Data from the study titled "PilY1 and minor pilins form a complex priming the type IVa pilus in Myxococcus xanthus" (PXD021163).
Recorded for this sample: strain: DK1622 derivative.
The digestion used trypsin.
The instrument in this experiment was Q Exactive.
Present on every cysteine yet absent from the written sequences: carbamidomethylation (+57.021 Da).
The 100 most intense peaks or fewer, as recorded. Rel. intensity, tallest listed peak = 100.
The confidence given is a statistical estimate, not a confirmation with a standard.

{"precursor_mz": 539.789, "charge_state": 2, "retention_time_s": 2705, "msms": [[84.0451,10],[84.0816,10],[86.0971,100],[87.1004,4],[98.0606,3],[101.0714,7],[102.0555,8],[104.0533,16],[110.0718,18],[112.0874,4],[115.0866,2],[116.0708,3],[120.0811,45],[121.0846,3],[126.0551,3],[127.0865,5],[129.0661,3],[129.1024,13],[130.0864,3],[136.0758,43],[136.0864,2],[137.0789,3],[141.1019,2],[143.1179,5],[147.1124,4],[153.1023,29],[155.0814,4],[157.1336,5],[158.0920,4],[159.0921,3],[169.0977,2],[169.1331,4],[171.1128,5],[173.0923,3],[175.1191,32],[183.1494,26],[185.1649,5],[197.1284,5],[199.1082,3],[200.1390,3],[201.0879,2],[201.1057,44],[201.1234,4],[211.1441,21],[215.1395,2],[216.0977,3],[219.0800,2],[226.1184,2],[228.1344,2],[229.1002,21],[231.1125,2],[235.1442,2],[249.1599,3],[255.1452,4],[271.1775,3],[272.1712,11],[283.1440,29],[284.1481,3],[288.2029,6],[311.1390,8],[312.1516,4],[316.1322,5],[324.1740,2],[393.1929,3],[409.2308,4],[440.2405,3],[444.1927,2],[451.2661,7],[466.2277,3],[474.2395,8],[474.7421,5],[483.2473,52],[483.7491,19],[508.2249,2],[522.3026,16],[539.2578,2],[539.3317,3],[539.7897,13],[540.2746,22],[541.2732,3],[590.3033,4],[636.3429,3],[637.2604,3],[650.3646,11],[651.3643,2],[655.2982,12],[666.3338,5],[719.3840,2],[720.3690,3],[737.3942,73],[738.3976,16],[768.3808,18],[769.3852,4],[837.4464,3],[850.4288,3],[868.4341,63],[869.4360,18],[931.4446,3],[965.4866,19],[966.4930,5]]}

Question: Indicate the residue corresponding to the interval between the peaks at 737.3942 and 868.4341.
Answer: Gap: 131.0399 | Match: methionine (M) | Residue mass: 131.0405

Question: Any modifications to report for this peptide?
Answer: No, nothing to report.

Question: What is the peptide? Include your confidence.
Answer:
1. LPMSQAYLR: 99%

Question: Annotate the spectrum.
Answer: 86.0971 = Imm-L/I, 737.3942 = y6, 868.4341 = y7, 483.2473 = y8 2+, 201.1057 = PM-CO internal, 136.0758 = Imm-Y, 175.1191 = y1, 183.1494 = a2, 229.1002 = PM internal, 211.1441 = b2, 965.4866 = y8, 483.7491 = y8 2+ isotope, 869.4360 = y7 isotope, 738.3976 = y6 isotope, 522.3026 = y4, 104.0533 = Imm-M, 539.7897 = prec 2+, 650.3646 = y5, 84.0451 = Imm-Q-NH3, 474.2395 = y8-H2O 2+, 451.2661 = y3, 101.0714 = Imm-Q, 288.2029 = y2, 966.4930 = y8 isotope, 316.1322 = PMS internal, 474.7421 = y8-H2O 2+ isotope, 158.0920 = y1-NH3, 112.0874 = Imm-R-NH3, 87.1004 = Imm-L/I isotope, 720.3690 = y6-NH3, 271.1775 = y2-NH3, 850.4288 = y7-H2O, 137.0789 = Imm-Y isotope, 216.0977 = SQ internal, 219.0800 = MS internal, 324.1740 = b3-H2O, 651.3643 = y5 isotope, 444.1927 = PMSQ internal, 719.3840 = y6-H2O
Another precursor seems to contribute: FYLDMHPR, charge 2, m/z 539.76; its peaks: 272.1712 = y2, 311.1390 = b2, 409.2308 = y3, 540.2746 = y4, 655.2982 = y5, 768.3808 = y6, 931.4446 = y7